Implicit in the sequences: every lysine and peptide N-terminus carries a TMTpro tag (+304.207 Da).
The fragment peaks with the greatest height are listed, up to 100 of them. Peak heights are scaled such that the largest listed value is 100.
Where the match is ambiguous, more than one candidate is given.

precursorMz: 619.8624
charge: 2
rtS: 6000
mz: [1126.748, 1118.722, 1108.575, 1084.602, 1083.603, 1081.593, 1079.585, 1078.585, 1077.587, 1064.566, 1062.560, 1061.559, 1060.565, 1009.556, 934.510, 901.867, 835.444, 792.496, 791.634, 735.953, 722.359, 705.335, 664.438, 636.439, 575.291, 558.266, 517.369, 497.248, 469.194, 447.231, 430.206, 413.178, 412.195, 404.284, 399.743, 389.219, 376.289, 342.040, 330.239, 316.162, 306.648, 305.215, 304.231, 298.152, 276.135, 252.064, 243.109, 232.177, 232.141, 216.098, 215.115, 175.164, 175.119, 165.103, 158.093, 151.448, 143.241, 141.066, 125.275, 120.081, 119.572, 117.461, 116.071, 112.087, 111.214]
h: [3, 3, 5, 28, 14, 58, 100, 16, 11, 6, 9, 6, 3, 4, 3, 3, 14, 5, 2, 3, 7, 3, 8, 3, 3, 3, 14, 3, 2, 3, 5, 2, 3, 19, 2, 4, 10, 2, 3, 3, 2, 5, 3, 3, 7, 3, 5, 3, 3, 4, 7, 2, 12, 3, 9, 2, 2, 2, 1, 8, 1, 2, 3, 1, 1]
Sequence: VLFQNTGR
Reliability: firm, 99%
Modifications: only the fixed ones; Chemical formula: C49[13C]7H92N14[15N]2O15; Monoisotopic mass: 1237.7104 Da; Precursor mass error: -0.1 ppm; Backbone bonds with an ion: 6 of 7; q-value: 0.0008; Precursor neutral mass: 1237.710 Da
Annotated peaks: 112.087 -> immonium R-NH3, 120.081 -> immonium F, 158.093 -> y1-NH3, 175.119 -> y1, 215.115 -> y2-NH3, 232.141 -> y2, 305.215 -> whole tag, 316.162 -> y3-NH3, 376.289 -> a1, 389.219 -> internal-LFQ, 404.284 -> b1, 430.206 -> y4-NH3, 447.231 -> y4, 517.369 -> b2, 558.266 -> y5-NH3, 575.291 -> y5, 636.439 -> a3, 664.438 -> b3, 705.335 -> y6-NH3, 722.359 -> y6, 792.496 -> b4, 835.444 -> y7

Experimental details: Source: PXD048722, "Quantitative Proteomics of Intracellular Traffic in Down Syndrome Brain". organism=Mus musculus. The sample: strain: Ts65Dn x B6C3F1 offspring; material: cerebral cortex synaptic fraction; extract: Triton-insoluble synaptic fraction. Cleaved with trypsin. Measurements were performed with Orbitrap Fusion as the instrument.